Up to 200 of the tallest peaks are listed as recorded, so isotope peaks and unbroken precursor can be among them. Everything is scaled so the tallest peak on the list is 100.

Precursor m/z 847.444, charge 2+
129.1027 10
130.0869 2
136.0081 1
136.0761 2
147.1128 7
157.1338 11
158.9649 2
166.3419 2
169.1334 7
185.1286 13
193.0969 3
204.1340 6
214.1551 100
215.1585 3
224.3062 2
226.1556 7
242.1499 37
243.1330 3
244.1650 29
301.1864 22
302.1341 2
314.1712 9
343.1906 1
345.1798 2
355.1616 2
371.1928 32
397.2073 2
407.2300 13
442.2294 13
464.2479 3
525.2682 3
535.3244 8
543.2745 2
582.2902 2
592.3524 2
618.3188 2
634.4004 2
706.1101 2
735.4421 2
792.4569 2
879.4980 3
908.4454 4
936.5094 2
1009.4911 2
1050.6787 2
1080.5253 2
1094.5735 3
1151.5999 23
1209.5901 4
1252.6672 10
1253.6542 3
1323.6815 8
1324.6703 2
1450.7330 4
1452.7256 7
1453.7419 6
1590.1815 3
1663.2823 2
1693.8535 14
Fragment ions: y1 +K (147.1128), y2 +P (244.1650), y3 +Y (407.2300), y4 +K (535.3244), y5 +V (634.4004), y6 +T (735.4421), y7 +G (792.4569), y8 +S (879.4980), y10 +SQ (1094.5735), y11 +G (1151.5999), y12 +T (1252.6672), y13 +A (1323.6815), y14 +E (1452.7256), b2 +(+57.02)-AL (242.1499), b3 +E (371.1928), b4 +A (442.2294), b5 +T (543.2745), b14 (1450.7330), y1-H2O (129.1027), y1-NH3 (130.0869), y2-H2O (226.1556), y12-NH3^2 (618.3188), b5-H2O (525.2682), b6-H2O (582.2902), a2 (214.1551), internal-LE (243.1330), internal-EAT (302.1341), internal-LEA (314.1712), internal-SGTV (345.1798), imm. Y (136.0761), a2+i (215.1585)
Candidate peptides:
1) (+57.02)-ALEATGSQSGTVKYPK [70%]
2) something unlisted [30%]
Observed mass: 1692.873 Da

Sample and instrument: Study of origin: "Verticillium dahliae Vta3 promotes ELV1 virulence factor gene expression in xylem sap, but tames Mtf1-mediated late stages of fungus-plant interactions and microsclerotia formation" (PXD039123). In terms of species, the sample is from Verticillium dahliae JR2. The study examines how the transcription factor Vta3 of the tomato wilt fungus Verticillium dahliae controls virulence genes and the regulator Mtf1. For proteomics, GFP-Trap pull-downs from the wild type, a free-GFP strain and a Vta3-GFP strain tested whether Mtf1 co-purifies with Vta3. Sample conditions: strain: JR2; material: mycelium; medium: potato dextrose medium; time: 5 days growth; extract: GFP-Trap pull-down eluate. Cleaved with trypsin. Which instrument? Q Exactive HF. Multiply charged fragments may be listed at their singly charged m/z, since the data were charge-deconvoluted.